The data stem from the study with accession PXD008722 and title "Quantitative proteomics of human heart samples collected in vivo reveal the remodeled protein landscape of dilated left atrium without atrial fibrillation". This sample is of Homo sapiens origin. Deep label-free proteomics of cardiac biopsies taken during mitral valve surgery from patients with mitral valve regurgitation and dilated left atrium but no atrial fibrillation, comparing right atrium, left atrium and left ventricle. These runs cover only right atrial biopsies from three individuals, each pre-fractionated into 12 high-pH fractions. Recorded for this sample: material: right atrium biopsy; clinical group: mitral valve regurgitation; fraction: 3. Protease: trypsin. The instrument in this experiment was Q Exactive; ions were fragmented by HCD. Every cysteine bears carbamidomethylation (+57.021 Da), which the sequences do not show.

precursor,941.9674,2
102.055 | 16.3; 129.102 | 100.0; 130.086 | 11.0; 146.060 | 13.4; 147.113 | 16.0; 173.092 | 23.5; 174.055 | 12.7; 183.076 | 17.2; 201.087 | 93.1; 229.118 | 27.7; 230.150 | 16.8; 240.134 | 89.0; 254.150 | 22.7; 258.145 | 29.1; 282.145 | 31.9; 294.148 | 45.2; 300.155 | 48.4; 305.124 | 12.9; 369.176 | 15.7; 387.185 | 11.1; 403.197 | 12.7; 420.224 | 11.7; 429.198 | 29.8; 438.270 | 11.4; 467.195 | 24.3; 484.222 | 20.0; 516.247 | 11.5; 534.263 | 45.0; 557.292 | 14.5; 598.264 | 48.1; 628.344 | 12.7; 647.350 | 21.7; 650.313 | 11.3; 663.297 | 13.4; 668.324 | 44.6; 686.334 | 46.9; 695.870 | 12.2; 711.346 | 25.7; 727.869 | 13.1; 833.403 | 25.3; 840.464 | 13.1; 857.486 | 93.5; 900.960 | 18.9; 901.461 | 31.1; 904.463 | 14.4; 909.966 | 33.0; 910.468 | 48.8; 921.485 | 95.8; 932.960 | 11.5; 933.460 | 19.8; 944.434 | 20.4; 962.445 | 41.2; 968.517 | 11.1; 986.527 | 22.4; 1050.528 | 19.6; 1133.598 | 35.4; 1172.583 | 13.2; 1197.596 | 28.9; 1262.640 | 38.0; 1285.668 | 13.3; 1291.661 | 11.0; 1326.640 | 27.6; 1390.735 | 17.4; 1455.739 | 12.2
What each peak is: 147.113 is y1 +K, 294.148 is y2 +M[Oxidation], 484.222 is y3 +W[Trp->Kynurenin], 598.264 is y4 +N, 711.346 is y5 +L, 921.485 is y7 +PL, 1050.528 is y8 +E, 1197.596 is y9 +F, 1326.640 is y10 +E, 727.869 is y11++ +K, 201.087 is b2 +EA, 300.155 is b3 +V, 429.198 is b4 +E, 557.292 is b5 +K, 686.334 is b6 +E, 833.403 is b7 +F, 962.445 is b8 +E, 1172.583 is b10 +PL, 1285.668 is b11 +L, 129.102 is y1-H2O, 130.086 is y1-NH3, 230.150 is y2-CH4SO, 420.224 is y3-CH4SO, 467.195 is y3-NH3, 534.263 is y4-CH4SO, 647.350 is y5-CH4SO, 857.486 is y7-CH4SO, 904.463 is y7-NH3, 986.527 is y8-CH4SO, 1133.598 is y9-CH4SO, 1262.640 is y10-CH4SO, 1390.735 is y11-CH4SO, 695.870 is y11-CH4SO++, 183.076 is b2-H2O, 282.145 is b3-H2O, 668.324 is b6-H2O, 944.434 is b8-H2O, 102.055 is a1, 173.092 is a2, 909.966 is p-CH4SO++, 932.960 is p-H2O++, 933.460 is p-NH3++, 229.118 is VE internal, 240.134 is EK-H2O internal, 258.145 is EK internal, 305.124 is NW[Trp->Kynurenin] internal, 369.176 is EKE-H2O internal, 387.185 is EKE internal, 438.270 is PLLN internal, 628.344 is PLLNW[Trp->Kynurenin] internal, 910.468 is p-CH4SO++ 13C
Potential peptides:
1. EAVEKEFEPLLNW[Trp->Kynurenin]M[Oxidation]K - 0.90
PTMs: oxidation to kynurenine on W13 and oxidation on M14
Monoisotopic mass: 1881.9183 Da
Intensity explained: 89%
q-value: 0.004
Protein: Endoplasmin (HSP90B1, P14625)
Protein positions: 609-623
Order not shown by the fragments: E1-A2, P9-L10